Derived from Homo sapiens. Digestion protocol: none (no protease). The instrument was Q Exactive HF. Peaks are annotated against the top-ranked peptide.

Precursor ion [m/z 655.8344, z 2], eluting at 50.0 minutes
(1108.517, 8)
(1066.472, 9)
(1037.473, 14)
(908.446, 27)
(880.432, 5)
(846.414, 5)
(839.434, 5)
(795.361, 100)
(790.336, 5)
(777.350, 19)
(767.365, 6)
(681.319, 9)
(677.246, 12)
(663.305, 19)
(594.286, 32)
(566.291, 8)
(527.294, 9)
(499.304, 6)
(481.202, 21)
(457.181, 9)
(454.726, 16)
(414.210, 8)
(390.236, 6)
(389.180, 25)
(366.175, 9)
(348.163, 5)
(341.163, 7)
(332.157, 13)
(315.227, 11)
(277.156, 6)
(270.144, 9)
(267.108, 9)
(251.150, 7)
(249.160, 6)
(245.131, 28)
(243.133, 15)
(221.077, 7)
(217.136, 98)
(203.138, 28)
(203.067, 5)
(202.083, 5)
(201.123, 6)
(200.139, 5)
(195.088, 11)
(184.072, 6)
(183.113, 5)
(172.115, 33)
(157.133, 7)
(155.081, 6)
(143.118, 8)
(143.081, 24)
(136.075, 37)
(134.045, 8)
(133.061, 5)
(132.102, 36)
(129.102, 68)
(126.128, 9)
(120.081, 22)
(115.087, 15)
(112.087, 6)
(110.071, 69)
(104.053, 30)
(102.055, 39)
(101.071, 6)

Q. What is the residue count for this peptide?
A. 12 residues.

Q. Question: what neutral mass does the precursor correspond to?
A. The m/z less the proton mass (1.00728), all multiplied by 2, is 1309.654 Da.

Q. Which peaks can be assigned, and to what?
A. 132.102 y1 +L | 203.138 y2 +A | 267.108 b2 +HE | 366.175 b3 +V | 481.202 b4 +D | 594.286 b5 +I | 681.319 b6 +S | 341.163 b6^2 | 795.361 b7 +N | 908.446 b8 +L | 454.726 b8^2 | 1108.517 b10 +EA | 348.163 b3-H2O | 663.305 b6-H2O | 332.157 b6-H2O^2 | 777.350 b7-H2O | 389.180 b7-H2O^2 | 566.291 a5 | 767.365 a7 | 115.087 int. AA-CO | 143.081 int. AA | 183.113 int. IS-H2O | 184.072 int. SN-H2O | 201.123 int. IS | 202.083 int. SN | 243.133 int. LE | 102.055 imm E | 110.071 imm H

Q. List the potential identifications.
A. HEVDISNLEAAL [0.99]

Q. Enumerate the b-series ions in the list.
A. b2, b3, b4, b5, b6, b7, b8 and b10.

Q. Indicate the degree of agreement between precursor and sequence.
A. Expected m/z 655.8330; deviation +2.2 ppm.

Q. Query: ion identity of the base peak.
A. That's b7 at m/z 795.361, in other words the first 7 residues (HEVDISN), charge 1+.